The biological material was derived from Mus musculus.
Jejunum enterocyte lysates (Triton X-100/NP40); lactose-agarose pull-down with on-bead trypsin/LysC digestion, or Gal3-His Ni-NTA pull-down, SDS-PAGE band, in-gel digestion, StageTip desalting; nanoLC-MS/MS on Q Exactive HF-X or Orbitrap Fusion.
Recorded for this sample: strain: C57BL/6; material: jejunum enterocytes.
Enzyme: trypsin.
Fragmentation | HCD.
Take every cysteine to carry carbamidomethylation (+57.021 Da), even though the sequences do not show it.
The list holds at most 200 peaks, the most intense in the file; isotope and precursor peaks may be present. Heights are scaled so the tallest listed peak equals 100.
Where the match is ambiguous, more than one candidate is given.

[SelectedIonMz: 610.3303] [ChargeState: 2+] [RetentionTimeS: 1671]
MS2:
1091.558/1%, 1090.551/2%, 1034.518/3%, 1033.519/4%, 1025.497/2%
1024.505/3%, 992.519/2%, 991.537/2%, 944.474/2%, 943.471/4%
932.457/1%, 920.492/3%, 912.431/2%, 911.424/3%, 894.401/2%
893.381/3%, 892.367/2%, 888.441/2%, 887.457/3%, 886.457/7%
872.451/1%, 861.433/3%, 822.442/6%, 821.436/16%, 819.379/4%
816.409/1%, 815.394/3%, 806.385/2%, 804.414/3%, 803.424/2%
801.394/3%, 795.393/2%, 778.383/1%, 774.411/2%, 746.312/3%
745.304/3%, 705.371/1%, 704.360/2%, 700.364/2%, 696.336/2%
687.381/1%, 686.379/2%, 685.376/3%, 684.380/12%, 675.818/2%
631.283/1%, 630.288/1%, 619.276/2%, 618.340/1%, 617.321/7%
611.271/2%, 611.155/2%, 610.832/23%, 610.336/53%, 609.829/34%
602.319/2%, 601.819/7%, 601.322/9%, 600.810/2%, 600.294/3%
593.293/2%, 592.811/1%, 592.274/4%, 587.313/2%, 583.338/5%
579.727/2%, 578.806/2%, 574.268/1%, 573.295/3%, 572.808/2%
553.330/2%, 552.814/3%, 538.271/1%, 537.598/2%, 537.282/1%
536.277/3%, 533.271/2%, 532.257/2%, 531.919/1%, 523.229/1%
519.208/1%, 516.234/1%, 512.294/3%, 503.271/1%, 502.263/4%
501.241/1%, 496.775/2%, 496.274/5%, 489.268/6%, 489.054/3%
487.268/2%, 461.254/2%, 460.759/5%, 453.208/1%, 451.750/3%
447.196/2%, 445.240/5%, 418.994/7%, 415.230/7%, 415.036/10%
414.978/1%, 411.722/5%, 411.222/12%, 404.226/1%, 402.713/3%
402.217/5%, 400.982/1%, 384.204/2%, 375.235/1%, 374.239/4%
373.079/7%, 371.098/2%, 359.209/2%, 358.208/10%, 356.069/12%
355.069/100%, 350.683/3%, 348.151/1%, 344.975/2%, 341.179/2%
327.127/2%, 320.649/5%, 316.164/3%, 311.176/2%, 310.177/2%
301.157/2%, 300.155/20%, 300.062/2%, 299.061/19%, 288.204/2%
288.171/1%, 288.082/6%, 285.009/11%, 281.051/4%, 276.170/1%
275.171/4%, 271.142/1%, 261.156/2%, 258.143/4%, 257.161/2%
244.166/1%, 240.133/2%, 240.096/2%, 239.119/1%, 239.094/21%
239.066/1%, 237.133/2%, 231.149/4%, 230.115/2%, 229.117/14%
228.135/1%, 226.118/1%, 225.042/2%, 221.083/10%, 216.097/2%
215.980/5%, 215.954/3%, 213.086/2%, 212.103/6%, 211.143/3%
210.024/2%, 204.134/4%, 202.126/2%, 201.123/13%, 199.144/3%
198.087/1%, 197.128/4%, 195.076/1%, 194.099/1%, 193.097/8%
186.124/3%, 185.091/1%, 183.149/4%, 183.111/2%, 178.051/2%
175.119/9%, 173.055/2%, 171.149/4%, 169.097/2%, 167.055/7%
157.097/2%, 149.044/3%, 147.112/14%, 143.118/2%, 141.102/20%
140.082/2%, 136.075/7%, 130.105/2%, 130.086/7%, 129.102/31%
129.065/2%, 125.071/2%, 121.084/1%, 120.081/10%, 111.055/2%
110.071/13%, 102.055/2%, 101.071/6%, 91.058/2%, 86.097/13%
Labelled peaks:
- y_1, 175.119
- y_2, 288.204
- y_3, 375.235
- y_4, 512.294
- y_5, 583.338
- y_6, 684.380
- y_7, 821.436
- y_7++, 411.222
- y_8, 920.492
- y_8++, 460.759
- y_9, 991.537
- y_9++, 496.274
- y_10++, 552.814
- b_2, 229.117
- b_3, 300.155
- b_5, 536.277
- b_9, 932.457
- y_3-NH3, 358.208
- y_7-H2O, 803.424
- y_7-NH3, 804.414
- y_7-H2O++, 402.217
- y_7-NH3++, 402.713
- y_8-H2O++, 451.750
- y_9-H2O++, 487.268
- a_2, 201.123
- parent-H2O++, 601.322
- immonium L/I, 86.097
- immonium H, 110.071
- a_2 13C, 202.126
- b_3 13C, 301.157
- y_3-NH3 13C, 359.209
- y_7++ 13C, 411.722
- y_9++ 13C, 496.775
- b_5 13C, 537.282
- parent-H2O++ 13C, 601.819
- parent-H2O++ 13C2, 602.319
- y_7 13C, 822.442
Proposed peptide: DLAVHTAHSLR - 0.99
PTMs: none
Elemental formula: C52H86N18O16
Theoretical neutral mass: 1218.6469 Da
Backbone bonds with an ion: 10 of 10
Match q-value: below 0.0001
Observed mass: 1218.646 Da